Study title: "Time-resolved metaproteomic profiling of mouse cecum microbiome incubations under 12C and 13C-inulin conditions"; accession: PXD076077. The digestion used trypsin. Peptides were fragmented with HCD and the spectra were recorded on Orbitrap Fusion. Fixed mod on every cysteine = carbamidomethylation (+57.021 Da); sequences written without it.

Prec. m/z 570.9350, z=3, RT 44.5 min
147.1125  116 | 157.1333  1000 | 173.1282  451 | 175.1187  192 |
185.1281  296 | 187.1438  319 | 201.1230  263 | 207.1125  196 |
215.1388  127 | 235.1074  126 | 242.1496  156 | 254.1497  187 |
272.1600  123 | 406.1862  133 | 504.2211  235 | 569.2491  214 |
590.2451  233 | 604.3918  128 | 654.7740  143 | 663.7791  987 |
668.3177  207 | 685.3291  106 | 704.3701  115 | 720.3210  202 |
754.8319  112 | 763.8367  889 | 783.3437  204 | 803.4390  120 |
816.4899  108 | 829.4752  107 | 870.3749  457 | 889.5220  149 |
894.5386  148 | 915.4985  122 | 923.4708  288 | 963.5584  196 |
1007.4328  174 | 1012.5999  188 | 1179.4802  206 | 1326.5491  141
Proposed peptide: ALSIFGDHSDVYACR
Match probability: 0.99
Elemental formula: C74H111N21O24S
Error: +0.0 ppm
Matched intensity: 75%
Cleavages seen: 11 of 14
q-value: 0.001
Specificity: one end was not made by the enzyme
Peak identities: 157.1333 a2, 173.1282 int. LS-CO, 175.1187 y1, 185.1281 b2, 201.1230 int. LS, 207.1125 int. YA-CO, 235.1074 int. YA, 254.1497 b3-H2O, 272.1600 b3, 406.1862 y3, 504.2211 y8²⁺, 569.2491 y4, 590.2451 y10²⁺, 654.7740 y11-H2O²⁺, 663.7791 y11²⁺, 668.3177 y5, 720.3210 y12²⁺, 754.8319 y13-H2O²⁺, 763.8367 y13²⁺, 783.3437 y6, 870.3749 y7, 1007.4328 y8, 1179.4802 y10, 1326.5491 y11